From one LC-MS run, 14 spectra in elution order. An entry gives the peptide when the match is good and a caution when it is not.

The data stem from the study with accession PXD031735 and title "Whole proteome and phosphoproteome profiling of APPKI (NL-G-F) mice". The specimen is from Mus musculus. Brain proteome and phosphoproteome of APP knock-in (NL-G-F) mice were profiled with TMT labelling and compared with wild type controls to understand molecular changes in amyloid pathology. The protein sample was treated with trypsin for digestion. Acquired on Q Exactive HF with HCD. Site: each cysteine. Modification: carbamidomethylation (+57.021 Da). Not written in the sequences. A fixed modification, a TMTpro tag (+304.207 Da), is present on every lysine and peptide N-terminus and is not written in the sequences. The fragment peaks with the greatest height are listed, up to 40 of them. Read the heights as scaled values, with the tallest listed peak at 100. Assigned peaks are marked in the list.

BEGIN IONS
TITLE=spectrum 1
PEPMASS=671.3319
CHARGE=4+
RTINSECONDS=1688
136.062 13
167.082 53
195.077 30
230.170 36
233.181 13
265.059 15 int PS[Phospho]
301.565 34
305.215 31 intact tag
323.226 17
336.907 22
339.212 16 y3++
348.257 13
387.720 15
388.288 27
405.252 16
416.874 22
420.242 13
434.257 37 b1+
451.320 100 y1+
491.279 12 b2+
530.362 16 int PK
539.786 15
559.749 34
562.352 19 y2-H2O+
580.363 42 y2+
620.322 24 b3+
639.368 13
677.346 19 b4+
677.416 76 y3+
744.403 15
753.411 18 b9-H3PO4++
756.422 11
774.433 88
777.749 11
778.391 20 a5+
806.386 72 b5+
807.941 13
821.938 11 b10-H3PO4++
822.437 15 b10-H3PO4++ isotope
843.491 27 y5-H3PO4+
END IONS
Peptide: EGEGEPKS[Phospho]THPS[Phospho]PEK isolated at M+1, probability 0.60; EGEGEPKST[Phospho]HPS[Phospho]PEK isolated at M+1, probability 0.30
Same sequence; the site is what is uncertain.
Organism: Mus musculus
Measured neutral mass: 2681.298 Da (M+1 peak)

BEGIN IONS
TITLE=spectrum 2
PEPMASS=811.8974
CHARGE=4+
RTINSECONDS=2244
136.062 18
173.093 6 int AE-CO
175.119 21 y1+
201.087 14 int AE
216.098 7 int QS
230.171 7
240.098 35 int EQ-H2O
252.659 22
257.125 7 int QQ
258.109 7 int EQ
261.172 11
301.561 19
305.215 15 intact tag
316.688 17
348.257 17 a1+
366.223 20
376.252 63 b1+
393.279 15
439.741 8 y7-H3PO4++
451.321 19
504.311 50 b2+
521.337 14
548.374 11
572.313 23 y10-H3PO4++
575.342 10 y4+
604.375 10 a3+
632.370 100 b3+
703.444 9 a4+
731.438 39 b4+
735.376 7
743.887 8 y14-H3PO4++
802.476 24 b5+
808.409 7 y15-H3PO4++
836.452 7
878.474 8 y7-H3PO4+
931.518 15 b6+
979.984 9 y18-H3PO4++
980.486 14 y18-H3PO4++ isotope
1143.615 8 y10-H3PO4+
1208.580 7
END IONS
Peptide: AQQVAEQQSQQEQGGTPPAPHS[Phospho]PFRR isolated at M+1, probability 0.95
Organism: Mus musculus
Measured neutral mass: 3243.560 Da (M+1 peak)

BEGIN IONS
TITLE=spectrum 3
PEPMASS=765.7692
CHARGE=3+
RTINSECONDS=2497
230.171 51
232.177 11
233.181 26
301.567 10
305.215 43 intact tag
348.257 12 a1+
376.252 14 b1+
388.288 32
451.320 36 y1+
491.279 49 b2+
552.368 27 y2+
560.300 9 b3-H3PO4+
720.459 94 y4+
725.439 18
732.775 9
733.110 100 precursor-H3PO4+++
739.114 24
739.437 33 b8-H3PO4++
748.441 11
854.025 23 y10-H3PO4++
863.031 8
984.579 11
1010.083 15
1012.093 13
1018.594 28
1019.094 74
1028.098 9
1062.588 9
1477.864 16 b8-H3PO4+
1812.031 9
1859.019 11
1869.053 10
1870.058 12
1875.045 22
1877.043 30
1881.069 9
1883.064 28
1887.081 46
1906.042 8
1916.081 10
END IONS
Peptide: ADS[Phospho]RESLKPATK, probability 0.75; ADSRES[Phospho]LKPATK, probability 0.20
Same sequence; the site is what is uncertain.
Organism: Mus musculus
Measured neutral mass: 2294.286 Da

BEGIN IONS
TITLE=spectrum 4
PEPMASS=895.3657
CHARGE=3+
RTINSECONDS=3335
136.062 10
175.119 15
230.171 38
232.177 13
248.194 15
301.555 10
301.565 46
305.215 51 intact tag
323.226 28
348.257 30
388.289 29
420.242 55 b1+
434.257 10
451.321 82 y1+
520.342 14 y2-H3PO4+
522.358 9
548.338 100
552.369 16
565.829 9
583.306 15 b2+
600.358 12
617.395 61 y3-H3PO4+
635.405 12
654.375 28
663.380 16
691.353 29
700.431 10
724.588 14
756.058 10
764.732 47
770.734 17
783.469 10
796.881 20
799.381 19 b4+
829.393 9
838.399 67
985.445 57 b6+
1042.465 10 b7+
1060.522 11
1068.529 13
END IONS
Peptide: DYSEADGLS[Phospho]ERT[Phospho]T[Phospho]PS[Phospho]K, probability 0.95
Organism: Mus musculus
Measured neutral mass: 2683.075 Da

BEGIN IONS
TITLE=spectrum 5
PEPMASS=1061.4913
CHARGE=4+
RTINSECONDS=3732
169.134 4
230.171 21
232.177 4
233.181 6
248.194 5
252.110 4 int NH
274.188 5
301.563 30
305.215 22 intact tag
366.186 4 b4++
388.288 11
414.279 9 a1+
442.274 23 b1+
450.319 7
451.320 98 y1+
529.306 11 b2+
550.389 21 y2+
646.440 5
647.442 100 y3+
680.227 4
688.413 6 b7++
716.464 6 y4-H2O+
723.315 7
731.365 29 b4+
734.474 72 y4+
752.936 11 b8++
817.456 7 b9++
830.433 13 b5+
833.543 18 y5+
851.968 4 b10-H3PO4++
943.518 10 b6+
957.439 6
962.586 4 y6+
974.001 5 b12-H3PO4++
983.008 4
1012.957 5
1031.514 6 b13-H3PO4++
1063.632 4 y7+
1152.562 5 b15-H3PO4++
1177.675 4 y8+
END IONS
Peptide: HSSDVLKEES[Phospho]EDDQNHS[Phospho]DEDNTEVSPVK isolated at M+1, probability 0.98
Organism: Mus musculus
Measured neutral mass: 4241.936 Da (M+1 peak)

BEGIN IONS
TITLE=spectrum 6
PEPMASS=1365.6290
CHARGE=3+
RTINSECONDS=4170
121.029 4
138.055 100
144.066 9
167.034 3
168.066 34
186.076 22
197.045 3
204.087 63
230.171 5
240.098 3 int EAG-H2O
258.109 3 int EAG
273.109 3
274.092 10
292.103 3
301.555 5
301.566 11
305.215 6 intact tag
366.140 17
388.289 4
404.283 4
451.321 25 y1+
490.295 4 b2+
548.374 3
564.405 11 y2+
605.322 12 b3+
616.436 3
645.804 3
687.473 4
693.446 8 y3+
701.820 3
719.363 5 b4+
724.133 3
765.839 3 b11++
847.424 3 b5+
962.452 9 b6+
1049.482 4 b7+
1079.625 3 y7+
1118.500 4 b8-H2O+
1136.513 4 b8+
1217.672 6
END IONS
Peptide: GQDNQDSSHQESSLQQEAGEDSVSS[Phospho]GETVELK isolated at M+1, probability 0.25; GQDNQDSSHQESSLQQEAGEDS[Phospho]VSSGETVELK isolated at M+1, probability 0.20; GQDNQDSSHQESSLQQEAGEDSVS[Phospho]SGETVELK isolated at M+1, probability 0.20; GQDNQDSSHQESS[Phospho]LQQEAGEDSVSSGETVELK isolated at M+1, probability 0.10; none of these, probability 0.25
Same sequence; the site is what is uncertain.
Measured neutral mass: 4093.865 Da (M+1 peak)

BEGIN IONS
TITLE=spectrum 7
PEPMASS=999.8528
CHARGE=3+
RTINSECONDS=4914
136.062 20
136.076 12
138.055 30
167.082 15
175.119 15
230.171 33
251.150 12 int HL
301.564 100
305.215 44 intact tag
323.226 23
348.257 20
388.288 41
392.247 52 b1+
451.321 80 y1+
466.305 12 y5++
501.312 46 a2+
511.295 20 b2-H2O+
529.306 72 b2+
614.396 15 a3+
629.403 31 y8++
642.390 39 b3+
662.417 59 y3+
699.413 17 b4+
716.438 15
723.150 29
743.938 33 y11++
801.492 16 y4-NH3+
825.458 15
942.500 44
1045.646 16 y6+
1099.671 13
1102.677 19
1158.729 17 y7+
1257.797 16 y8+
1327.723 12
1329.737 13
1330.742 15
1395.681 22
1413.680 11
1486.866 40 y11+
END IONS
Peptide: SHLGQNS[Phospho]SSLN[Deamidated]GGDVINLRPNK isolated at M+1, probability 0.75; SHLGQN[Deamidated]S[Phospho]SSLNGGDVINLRPNK isolated at M+1, probability 0.15
Organism: Mus musculus
Measured neutral mass: 2996.537 Da (M+1 peak)

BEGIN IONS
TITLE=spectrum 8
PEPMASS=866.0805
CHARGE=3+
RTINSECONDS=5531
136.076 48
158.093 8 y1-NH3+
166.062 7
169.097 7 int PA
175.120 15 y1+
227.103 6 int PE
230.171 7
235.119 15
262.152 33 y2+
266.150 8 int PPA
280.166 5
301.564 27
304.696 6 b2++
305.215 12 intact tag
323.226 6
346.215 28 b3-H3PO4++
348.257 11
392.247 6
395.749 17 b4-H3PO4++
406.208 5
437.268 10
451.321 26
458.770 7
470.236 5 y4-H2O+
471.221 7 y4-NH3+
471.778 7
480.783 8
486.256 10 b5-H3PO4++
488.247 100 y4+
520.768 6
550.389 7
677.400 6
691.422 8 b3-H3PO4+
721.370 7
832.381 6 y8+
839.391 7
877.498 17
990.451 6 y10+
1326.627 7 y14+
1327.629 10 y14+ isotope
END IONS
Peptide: RFT[Phospho]VT[Phospho]SLPPAASAASADPESR isolated at M+1, probability 0.90; RFT[Phospho]VTS[Phospho]LPPAASAASADPESR isolated at M+1, probability 0.10
Same sequence; the site is what is uncertain.
Organism: Mus musculus
Measured neutral mass: 2595.220 Da (M+1 peak)

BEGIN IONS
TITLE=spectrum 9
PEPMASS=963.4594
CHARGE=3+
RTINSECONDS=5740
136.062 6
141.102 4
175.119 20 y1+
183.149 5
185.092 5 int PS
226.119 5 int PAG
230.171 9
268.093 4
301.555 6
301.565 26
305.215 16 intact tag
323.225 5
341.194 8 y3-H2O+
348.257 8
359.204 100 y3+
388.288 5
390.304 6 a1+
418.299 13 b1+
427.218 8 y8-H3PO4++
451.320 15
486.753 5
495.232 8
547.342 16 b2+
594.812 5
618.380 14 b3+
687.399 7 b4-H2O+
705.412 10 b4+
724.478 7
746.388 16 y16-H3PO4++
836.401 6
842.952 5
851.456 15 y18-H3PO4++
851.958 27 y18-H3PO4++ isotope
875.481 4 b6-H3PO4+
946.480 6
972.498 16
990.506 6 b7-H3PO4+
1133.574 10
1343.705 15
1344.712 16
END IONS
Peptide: LEASTS[Phospho]DPLPAGGGSVLPGS[Phospho]RDPSR isolated at M+1, probability 0.50; LEAST[Phospho]SDPLPAGGGSVLPGS[Phospho]RDPSR isolated at M+1, probability 0.30; none of these, probability 0.20
Same sequence; the site is what is uncertain.
Measured neutral mass: 2887.356 Da (M+1 peak)

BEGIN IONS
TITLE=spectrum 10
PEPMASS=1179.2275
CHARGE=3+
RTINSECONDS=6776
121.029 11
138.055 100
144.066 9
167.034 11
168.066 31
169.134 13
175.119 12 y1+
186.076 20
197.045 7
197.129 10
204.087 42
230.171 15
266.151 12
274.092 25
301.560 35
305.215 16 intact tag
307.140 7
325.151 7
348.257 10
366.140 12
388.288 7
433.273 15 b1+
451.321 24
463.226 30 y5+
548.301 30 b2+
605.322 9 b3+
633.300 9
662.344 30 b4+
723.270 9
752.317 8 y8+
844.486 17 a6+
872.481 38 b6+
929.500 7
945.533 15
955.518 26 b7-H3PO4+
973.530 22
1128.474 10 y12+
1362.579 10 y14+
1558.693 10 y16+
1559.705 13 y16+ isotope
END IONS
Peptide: QN[Deamidated]GGPLT[Phospho]PGTSPTQLAAPVSFSTSTSSDSSGGR isolated at M+1, probability 0.90
Organism: Mus musculus
Measured neutral mass: 3534.661 Da (M+1 peak)

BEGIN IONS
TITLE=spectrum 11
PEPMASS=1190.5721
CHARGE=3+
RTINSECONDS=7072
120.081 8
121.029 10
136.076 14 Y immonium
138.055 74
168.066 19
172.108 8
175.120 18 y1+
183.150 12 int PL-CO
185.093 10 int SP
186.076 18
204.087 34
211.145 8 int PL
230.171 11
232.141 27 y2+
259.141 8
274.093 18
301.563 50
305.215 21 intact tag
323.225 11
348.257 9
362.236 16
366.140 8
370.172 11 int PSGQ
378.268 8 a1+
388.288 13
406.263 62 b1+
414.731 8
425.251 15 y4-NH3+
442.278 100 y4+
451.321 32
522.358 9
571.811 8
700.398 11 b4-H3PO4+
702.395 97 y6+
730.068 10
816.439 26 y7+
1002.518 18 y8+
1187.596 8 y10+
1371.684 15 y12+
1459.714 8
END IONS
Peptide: TPS[Phospho]QQSNILDNGQEDVSPSGQWNPYPLGR isolated at M+1, probability 0.50; TPSQQS[Phospho]NILDNGQEDVSPSGQWNPYPLGR isolated at M+1, probability 0.20; TPS[Phospho]QQSNILDN[Deamidated]GQEDVSPSGQWNPYPLGR, probability 0.15; none of these, probability 0.15
Organism: Mus musculus
Measured neutral mass: 3568.694 Da (M+1 peak)

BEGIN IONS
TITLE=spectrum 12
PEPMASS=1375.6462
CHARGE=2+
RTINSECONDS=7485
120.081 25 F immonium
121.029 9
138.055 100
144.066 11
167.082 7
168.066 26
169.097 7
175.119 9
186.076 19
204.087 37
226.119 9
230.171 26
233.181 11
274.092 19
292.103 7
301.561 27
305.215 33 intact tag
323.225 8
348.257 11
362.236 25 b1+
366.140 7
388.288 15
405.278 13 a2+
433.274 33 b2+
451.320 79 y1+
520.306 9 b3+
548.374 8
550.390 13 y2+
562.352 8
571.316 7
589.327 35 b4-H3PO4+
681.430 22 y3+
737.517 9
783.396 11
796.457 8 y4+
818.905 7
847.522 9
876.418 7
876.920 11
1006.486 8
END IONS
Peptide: GASS[Phospho]PDM[Oxidation]EPSYGGGLFDMVK isolated at M+1, probability 0.75; GASSPDM[Oxidation]EPSY[Phospho]GGGLFDMVK isolated at M+1, probability 0.05; GASSPDM[Oxidation]EPS[Phospho]YGGGLFDMVK isolated at M+1, probability 0.05
Same sequence; the site is what is uncertain.
Organism: Mus musculus
Measured neutral mass: 2749.278 Da (M+1 peak)

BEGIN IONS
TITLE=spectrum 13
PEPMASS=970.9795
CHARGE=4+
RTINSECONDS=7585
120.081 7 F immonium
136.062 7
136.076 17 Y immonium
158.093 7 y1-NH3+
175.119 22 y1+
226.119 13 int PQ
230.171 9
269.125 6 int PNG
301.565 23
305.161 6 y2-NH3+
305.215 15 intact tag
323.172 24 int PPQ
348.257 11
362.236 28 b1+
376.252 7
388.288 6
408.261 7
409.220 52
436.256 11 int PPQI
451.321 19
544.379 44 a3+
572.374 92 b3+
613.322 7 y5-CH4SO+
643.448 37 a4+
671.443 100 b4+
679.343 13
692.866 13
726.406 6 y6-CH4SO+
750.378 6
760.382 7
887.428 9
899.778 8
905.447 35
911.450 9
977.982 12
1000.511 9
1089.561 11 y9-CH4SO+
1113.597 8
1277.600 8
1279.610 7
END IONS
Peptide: GPLVPPQIGADGLYSS[Phospho]LPNGLGGT[Phospho]PEHLAM[Oxidation]HFR isolated at M+2, probability 0.20; GPLVPPQIGADGLYS[Phospho]SLPNGLGGT[Phospho]PEHLAM[Oxidation]HFR isolated at M+2, probability 0.15; GPLVPPQIGADGLY[Phospho]SSLPNGLGGT[Phospho]PEHLAM[Oxidation]HFR isolated at M+2, probability 0.10; GPLVPPQIGADGLYS[Phospho]S[Phospho]LPNGLGGTPEHLAM[Oxidation]HFR isolated at M+2, probability 0.05; none of these, probability 0.50
Same sequence; the site is what is uncertain.
Measured neutral mass: 3879.889 Da (M+2 peak)

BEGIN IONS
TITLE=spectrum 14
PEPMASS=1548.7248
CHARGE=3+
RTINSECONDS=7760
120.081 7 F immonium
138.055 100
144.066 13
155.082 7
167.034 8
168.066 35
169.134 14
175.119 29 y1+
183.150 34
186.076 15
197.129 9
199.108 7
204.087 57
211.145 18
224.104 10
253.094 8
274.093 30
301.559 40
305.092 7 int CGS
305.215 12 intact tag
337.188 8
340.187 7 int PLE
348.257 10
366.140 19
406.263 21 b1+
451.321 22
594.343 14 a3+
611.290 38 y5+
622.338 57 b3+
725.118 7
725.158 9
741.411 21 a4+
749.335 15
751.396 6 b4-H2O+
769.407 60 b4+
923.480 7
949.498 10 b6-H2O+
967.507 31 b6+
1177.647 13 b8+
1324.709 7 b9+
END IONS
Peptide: TSEFPTPLFSGPLEPVACGSVISEGSPLTEQEESS[Phospho]PSHDR isolated at M+2, probability 0.40; TSEFPTPLFSGPLEPVACGSVISEGS[Phospho]PLTEQEESSPSHDR isolated at M+2, probability 0.05; TSEFPTPLFSGPLEPVACGSVISEGSPLTEQEES[Phospho]SPSHDR isolated at M+2, probability 0.05; none of these, probability 0.50
Same sequence; the site is what is uncertain.
Measured neutral mass: 4643.153 Da (M+2 peak)